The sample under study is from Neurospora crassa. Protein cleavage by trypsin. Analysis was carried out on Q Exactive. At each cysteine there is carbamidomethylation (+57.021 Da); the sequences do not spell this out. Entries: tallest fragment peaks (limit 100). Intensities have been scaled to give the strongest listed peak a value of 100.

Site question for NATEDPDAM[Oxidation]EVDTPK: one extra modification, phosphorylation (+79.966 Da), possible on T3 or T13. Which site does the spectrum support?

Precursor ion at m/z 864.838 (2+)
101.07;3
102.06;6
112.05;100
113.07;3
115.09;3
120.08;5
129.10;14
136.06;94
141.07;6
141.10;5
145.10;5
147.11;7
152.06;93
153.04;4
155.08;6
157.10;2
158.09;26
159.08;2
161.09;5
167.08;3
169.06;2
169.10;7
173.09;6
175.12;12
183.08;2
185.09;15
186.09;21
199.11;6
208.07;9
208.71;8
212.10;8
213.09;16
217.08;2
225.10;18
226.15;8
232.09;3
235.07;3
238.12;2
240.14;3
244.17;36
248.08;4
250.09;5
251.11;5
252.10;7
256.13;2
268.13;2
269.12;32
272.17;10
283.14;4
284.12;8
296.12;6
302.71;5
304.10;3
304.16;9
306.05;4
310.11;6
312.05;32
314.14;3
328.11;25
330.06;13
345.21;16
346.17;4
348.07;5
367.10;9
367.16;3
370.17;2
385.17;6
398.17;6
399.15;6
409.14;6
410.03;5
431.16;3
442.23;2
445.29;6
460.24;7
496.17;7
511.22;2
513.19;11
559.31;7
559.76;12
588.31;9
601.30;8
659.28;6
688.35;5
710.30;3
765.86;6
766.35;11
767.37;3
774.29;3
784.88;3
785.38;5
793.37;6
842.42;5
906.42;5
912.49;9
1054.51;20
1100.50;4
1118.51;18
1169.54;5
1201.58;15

The modified residue is T3: NAT[Phospho]EDPDAM[Oxidation]EVDTPK. The assignment to T3 agrees with y3 at 345.21, y10++ at 559.76 and y10 at 1118.51, while the assignment to T13 does not.

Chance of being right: 0.99
Peak identities: y2 (244.17), b3-H3PO4 (269.12), a2 (158.09), internal-DPD (328.11), b2 (186.09), y10-CH4SO (1054.51), y10 (1118.51), y3 (345.21), y1-H2O (129.10), y10++ (559.76), b5-H3PO4 (513.19), b3 (367.10), y2-H2O (226.15), internal-PDA (284.12), y1 (147.11), y5 (559.31), y4 (460.24), E immonium (102.06), internal-DTP-H2O (296.12), internal-DPDA (399.15), internal-PDAM[Oxidation]EV (659.28), b4-H3PO4 (398.17), y8 (906.42), y8-CH4SO (842.42), y11-CH4SO (1169.54), y6 (688.35), y10-H2O (1100.50), internal-PDAM[Oxidation] (431.16), internal-DTP (314.14), b2-NH3 (169.06), y4-H2O (442.23)